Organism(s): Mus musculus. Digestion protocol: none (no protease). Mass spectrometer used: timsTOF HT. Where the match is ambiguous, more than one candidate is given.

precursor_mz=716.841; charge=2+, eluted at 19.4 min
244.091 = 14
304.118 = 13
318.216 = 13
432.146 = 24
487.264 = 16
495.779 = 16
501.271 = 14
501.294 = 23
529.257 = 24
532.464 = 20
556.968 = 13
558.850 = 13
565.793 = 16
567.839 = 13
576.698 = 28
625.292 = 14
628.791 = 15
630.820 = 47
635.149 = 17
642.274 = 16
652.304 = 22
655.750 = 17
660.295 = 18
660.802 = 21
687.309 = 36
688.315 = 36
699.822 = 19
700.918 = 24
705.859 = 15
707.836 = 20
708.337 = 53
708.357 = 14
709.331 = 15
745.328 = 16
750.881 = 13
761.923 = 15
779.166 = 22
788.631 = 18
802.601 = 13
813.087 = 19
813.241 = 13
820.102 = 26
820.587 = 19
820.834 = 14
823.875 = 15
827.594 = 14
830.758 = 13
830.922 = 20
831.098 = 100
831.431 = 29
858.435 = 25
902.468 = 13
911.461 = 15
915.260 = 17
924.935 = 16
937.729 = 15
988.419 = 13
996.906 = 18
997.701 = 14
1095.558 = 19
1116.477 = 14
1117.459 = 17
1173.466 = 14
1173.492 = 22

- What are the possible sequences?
  [+42.0106]-MEEVRGENEGKL
Match probability: 0.99

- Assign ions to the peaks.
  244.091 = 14 ?
304.118 = 13 ?
318.216 = 13 ?
432.146 = 24 b(3)
487.264 = 16 ?
495.779 = 16 ?
501.271 = 14 y(9)^2
501.294 = 23 ?
529.257 = 24 ?
532.464 = 20 ?
556.968 = 13 ?
558.850 = 13 ?
565.793 = 16 y(10)^2
567.839 = 13 ?
576.698 = 28 ?
625.292 = 14 ?
628.791 = 15 ?
630.820 = 47 ?
635.149 = 17 ?
642.274 = 16 ?
652.304 = 22 ?
655.750 = 17 ?
660.295 = 18 ?
660.802 = 21 ?
687.309 = 36 b(5)
688.315 = 36 ?
699.822 = 19 ?
700.918 = 24 ?
705.859 = 15 ?
707.836 = 20 parent-H2O^2
708.337 = 53 parent-NH3^2
708.357 = 14 ?
709.331 = 15 ?
745.328 = 16 ?
750.881 = 13 ?
761.923 = 15 ?
779.166 = 22 ?
788.631 = 18 ?
802.601 = 13 ?
813.087 = 19 ?
813.241 = 13 ?
820.102 = 26 ?
820.587 = 19 ?
820.834 = 14 ?
823.875 = 15 ?
827.594 = 14 ?
830.758 = 13 ?
830.922 = 20 ?
831.098 = 100 ?
831.431 = 29 ?
858.435 = 25 ?
902.468 = 13 y(8)
911.461 = 15 ?
915.260 = 17 ?
924.935 = 16 ?
937.729 = 15 ?
988.419 = 13 ?
996.906 = 18 ?
997.701 = 14 ?
1095.558 = 19 ?
1116.477 = 14 b(9)
1117.459 = 17 ?
1173.466 = 14 ?
1173.492 = 22 b(10)

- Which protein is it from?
  Transcription elongation factor A protein-like 3 (Tceal3, Q8R0A5), residues 1 to 12; the same sequence is also encoded elsewhere (other genes: 1).